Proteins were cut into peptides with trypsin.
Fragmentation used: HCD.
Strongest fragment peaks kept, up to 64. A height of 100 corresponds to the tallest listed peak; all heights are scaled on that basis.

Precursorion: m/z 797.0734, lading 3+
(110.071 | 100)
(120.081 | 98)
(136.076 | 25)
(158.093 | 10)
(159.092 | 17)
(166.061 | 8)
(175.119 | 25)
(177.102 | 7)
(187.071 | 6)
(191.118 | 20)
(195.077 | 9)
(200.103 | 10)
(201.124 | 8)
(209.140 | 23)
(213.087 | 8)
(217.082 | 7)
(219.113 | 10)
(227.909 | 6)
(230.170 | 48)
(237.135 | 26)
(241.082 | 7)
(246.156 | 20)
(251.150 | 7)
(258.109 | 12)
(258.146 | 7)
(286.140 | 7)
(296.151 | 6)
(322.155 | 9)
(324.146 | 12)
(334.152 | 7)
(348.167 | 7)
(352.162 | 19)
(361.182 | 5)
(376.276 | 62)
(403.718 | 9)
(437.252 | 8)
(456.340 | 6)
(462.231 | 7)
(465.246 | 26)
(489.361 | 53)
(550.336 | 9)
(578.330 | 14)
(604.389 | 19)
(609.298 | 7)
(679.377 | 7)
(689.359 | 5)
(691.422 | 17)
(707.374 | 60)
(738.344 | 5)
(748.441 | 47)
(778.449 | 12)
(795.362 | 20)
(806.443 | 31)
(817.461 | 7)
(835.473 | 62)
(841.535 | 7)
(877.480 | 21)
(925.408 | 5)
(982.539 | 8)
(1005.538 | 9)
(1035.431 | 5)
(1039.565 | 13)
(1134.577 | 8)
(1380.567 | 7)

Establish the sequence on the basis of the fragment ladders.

The 3+ precursor ion, m/z 797.0734, has neutral mass 2388.198 Da.

y series, C-terminal residue first, counted from water plus a proton (19.018):
y1 376.276: +357.258 = K(+229.16)
y2 489.361: +113.085 = L/I
y3 604.389: +115.028 = D
y4 691.422: +87.033 = S
y5 748.441: +57.019 = G
y6 835.473: +87.032 = S
y7 982.539: +147.066 = F
y8 1039.565: +57.026 = G
What is left from the last y ion to MH+: 1349.64 = unidentified residues

The b ions, taken from the N-terminus, build up from a proton (1.007):
b2 237.135: +236.128 = a gap, perhaps H + V
b3 352.162: +115.027 = D
b4 465.246: +113.084 = L/I
b5 578.330: +113.084 = L/I
b6 707.374: +129.044 = E
b7 806.443: +99.069 = V
b8 877.480: +71.037 = A
b9 1005.538: +128.058 = Q
b10 1134.577: +129.039 = E

Given the precursor mass, the b ion at 1134.577 and the y ion at 1039.565 break bonds that are 216.07 apart: a gap, perhaps D + T, or E + S

Reading, N- to C-terminus: [236.128 Da]DLLEVAQE[216.07 Da]GFSGSDLK[+229.1629] (unresolved stretches are given as masses). Read L as L or I.

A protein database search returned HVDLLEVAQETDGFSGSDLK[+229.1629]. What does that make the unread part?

- HV: calculated 236.127, observed 236.128
- TD: calculated 216.075, observed 216.07
Peptide mass: 2388.201 Da (calculated).

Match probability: 99%
Ion assignments: Imm-H at 110.071, Imm-F at 120.081, AQ internal at 200.103, a2 at 209.140, TD internal at 217.082, intact tag at 230.170, b2 at 237.135, QE internal at 258.109, b3-H2O at 334.152, b3 at 352.162, y1 at 376.276, a4 at 437.252, b4 at 465.246, y2 at 489.361, a5 at 550.336, b5 at 578.330, y3 at 604.389, a6 at 679.377, b6-H2O at 689.359, y4 at 691.422, b6 at 707.374, y5 at 748.441, a7 at 778.449, b7 at 806.443, y6-H2O at 817.461, y6 at 835.473, b8 at 877.480, y7 at 982.539, b9 at 1005.538, y8 at 1039.565, b10 at 1134.577